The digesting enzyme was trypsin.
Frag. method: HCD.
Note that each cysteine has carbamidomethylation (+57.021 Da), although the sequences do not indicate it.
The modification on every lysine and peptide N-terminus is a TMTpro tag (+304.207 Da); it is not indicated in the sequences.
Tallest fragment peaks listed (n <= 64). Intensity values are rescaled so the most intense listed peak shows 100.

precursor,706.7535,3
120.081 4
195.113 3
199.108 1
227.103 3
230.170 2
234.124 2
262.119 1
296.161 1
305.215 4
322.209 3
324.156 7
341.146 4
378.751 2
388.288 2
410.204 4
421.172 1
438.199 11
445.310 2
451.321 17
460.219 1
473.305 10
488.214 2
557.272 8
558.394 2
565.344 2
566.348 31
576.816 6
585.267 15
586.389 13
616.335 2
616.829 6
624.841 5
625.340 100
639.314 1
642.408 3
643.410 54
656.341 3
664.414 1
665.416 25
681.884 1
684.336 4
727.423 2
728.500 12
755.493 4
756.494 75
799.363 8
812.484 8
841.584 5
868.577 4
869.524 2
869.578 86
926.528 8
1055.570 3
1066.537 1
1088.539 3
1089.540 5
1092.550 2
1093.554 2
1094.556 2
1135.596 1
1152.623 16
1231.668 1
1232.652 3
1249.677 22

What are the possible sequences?
PALGILPPENFVDK
Estimated confidence: secure

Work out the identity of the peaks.
imm(F): 120.08
int PP: 195.11
int PE-CO: 199.11
int PE: 227.10
int NF-CO: 234.12
int NF: 262.12
whole tag: 305.22
int PPE: 324.16
int PEN: 341.15
int PPEN: 438.20
a2: 445.31
y1: 451.32
b2: 473.31
int PENF: 488.21
a3: 558.39
y2: 566.35
y7^2: 576.82
int PPENF: 585.27
b3: 586.39
y8-H2O^2: 616.34
y8-NH3^2: 616.83
y8^2: 625.34
b4: 643.41
y3: 665.42
y9^2: 681.88
int PPENFV: 684.34
a5: 728.50
b5: 756.49
y4: 812.48
a6: 841.58
b6: 869.58
y5: 926.53
y6: 1055.57
y7-NH3: 1135.60
y7: 1152.62
y8-H2O: 1231.67
y8-NH3: 1232.65
y8: 1249.68

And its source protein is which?
4-aminobutyrate aminotransferase, mitochondrial (Abat, P61922), residues 129 to 142.